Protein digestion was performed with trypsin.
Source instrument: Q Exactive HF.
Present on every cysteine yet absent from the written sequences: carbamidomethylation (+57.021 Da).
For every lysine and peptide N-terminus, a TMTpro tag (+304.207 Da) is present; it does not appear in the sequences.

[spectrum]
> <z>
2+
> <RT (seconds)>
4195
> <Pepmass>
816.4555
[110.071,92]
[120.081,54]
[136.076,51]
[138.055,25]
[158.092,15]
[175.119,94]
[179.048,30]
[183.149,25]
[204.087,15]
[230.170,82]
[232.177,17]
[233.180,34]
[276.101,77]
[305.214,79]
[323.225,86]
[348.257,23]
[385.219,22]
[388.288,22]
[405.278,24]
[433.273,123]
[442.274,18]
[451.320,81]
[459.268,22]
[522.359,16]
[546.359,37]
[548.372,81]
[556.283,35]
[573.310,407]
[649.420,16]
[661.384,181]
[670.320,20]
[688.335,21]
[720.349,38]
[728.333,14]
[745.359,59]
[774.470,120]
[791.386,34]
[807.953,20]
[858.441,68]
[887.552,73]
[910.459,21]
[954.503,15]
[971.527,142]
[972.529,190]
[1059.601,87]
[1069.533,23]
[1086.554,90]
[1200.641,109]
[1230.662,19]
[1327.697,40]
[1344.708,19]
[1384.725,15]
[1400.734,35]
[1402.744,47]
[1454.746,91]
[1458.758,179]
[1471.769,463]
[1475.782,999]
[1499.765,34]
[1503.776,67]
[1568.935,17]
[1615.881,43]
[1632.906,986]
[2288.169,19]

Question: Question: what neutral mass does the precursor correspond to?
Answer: 1630.896 Da. Working: subtract the proton mass 1.00728 from the m/z, then multiply by 2.

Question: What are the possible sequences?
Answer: QLDILGDNGNLR [99%]

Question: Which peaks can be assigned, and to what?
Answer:
* 158.092 = y1-NH3
* 175.119 = y1
* 305.214 = tag ion
* 385.219 = y3-NH3
* 405.278 = a1
* 433.273 = b1
* 459.268 = y4
* 546.359 = b2
* 556.283 = y5-NH3
* 573.310 = y5
* 661.384 = b3
* 670.320 = y6-H2O
* 688.335 = y6
* 728.333 = y7-NH3
* 745.359 = y7
* 774.470 = b4
* 858.441 = y8
* 887.552 = b5
* 954.503 = y9-NH3
* 971.527 = y9
* 1059.601 = b7
* 1069.533 = y10-NH3
* 1086.554 = y10
* 1230.662 = b9
* 1344.708 = b10

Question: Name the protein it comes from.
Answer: Janus kinase and microtubule interacting protein 2 (Jakmip2, A0A0G2JT21), residues 635 to 646.

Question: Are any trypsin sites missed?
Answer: Missed cleavages: none.

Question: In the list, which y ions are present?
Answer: y1, y4, y5, y6, y7, y8, y9 and y10.